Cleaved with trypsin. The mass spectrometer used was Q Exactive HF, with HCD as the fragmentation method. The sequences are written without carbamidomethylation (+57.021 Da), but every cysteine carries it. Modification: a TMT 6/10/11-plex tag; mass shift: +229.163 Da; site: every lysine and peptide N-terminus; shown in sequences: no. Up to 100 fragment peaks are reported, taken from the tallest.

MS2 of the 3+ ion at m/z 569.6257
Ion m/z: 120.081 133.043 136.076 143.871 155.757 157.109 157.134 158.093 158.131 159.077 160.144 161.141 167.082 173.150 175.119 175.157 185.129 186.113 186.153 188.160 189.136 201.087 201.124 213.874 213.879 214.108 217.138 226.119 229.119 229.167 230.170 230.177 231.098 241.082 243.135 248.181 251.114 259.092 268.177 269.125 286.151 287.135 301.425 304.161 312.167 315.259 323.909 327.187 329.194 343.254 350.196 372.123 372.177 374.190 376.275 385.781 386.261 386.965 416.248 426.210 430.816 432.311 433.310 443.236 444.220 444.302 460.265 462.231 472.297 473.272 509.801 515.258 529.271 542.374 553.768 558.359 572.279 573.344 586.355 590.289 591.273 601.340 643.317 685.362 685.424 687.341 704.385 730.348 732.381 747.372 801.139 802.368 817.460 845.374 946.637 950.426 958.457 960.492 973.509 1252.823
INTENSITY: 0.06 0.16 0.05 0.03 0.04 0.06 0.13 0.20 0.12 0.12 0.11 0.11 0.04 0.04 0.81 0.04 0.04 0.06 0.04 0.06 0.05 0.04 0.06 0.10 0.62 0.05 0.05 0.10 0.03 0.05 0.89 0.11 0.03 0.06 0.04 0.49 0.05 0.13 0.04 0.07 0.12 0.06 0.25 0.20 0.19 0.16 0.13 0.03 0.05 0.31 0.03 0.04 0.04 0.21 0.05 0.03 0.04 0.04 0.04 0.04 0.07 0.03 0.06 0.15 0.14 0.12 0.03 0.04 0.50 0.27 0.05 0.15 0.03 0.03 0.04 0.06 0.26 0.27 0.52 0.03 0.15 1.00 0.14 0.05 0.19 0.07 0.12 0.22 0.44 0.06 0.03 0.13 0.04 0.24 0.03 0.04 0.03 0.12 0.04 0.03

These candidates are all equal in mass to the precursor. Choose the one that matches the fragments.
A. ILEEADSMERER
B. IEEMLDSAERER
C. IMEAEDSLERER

B, which is IEEMLDSAERER.

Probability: 0.99
Matched peaks: 601.340 = b3, 230.170 = tag ion, 175.119 = y1, 472.297 = b2, 732.381 = b4, 343.254 = b1, 573.344 = a3, 572.279 = y4-NH3, 845.374 = y7-NH3, 730.348 = y6-NH3, 374.190 = y6 2+, 304.161 = y2, 158.093 = y1-NH3, 315.259 = a1, 443.236 = y3-NH3, 444.220 = int SAER, 643.317 = y5-NH3, 259.092 = int EE, 960.492 = b6, 444.302 = a2, 286.151 = y2-H2O, 704.385 = a4, 159.077 = int SA, 201.124 = int LD-CO, 241.082 = int EE-H2O, 157.109 = y1-H2O, 287.135 = y2-NH3, 747.372 = y6, 201.087 = int AE, 553.768 = y9 2+, 958.457 = y8-NH3, 231.098 = int EE-CO, 460.265 = y3, 229.119 = int LD